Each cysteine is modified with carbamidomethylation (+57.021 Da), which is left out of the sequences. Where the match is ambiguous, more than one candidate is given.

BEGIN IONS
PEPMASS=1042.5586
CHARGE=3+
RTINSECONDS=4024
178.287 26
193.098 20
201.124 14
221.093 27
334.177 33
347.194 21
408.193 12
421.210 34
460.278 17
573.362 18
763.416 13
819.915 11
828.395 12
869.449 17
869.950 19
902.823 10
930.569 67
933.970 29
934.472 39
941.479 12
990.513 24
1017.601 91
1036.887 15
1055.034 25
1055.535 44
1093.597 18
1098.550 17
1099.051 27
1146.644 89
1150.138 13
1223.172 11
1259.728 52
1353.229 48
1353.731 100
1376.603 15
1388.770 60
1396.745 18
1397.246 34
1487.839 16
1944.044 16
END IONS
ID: no confident match

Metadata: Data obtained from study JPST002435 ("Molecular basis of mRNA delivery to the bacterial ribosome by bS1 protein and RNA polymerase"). This sample is of Escherichia coli origin. Conditions of this sample: fraction: peptide SEC fraction 6. Proteolytic enzyme: trypsin. Mass spectrometer: Orbitrap Fusion Lumos. Fragmentation method: HCD.